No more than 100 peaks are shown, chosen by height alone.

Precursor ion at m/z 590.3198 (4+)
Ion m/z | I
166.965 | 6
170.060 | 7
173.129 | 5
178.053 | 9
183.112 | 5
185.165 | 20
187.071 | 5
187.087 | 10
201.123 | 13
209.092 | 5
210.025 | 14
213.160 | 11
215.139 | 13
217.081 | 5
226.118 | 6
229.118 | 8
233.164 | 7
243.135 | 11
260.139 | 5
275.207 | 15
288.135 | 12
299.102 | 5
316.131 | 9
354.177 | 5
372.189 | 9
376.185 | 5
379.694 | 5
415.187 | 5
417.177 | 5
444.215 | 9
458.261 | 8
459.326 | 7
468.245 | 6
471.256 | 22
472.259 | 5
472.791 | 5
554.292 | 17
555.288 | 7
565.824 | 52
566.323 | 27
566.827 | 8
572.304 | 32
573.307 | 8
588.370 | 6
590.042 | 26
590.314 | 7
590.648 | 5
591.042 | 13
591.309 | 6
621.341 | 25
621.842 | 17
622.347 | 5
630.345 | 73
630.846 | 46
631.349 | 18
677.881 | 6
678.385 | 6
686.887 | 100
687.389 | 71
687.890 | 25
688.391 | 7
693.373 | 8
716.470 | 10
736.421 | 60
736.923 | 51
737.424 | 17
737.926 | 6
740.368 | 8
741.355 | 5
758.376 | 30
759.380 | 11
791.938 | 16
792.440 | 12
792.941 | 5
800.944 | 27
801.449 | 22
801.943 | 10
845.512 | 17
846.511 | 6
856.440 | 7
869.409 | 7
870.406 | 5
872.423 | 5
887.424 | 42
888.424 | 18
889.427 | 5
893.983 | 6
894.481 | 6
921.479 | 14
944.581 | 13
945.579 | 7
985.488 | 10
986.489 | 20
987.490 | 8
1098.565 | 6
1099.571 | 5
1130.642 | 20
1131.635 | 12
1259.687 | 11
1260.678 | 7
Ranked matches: none found
Measured neutral mass: 2357.250 Da

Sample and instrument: The study's record names Homo sapiens and Mus musculus. The proteins were cleaved with trypsin. Mass spectrometer: Q Exactive.